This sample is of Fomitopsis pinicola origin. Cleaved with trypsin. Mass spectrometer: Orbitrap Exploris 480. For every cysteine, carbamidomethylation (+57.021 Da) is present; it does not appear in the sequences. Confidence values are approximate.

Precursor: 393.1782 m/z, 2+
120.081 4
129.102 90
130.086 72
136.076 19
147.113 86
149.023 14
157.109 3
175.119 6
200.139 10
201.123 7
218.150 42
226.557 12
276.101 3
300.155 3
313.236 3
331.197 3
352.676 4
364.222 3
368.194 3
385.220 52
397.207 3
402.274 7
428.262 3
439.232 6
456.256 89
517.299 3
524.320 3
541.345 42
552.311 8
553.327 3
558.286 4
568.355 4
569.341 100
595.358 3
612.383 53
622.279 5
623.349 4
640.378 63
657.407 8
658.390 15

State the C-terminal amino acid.
Lysine, written K.

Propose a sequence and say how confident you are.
{"YGM(ox)SPSK": 0.90}

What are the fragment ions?
147.113 -> y1 +K | 331.197 -> y3 +PS | 622.279 -> y6 +GM(ox)S | 129.102 -> y1-H2O | 130.086 -> y1-NH3 | 558.286 -> y6-CH4SO | 136.076 -> imm(Y)

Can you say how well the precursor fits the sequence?
Error -0.9 ppm vs. calculated m/z 393.1785.

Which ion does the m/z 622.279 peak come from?
Peak m/z 622.279 -> y6: the last 6 residues (GMSPSK), charge 1+.

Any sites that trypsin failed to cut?
It has none.

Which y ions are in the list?
y1, y3 and y6.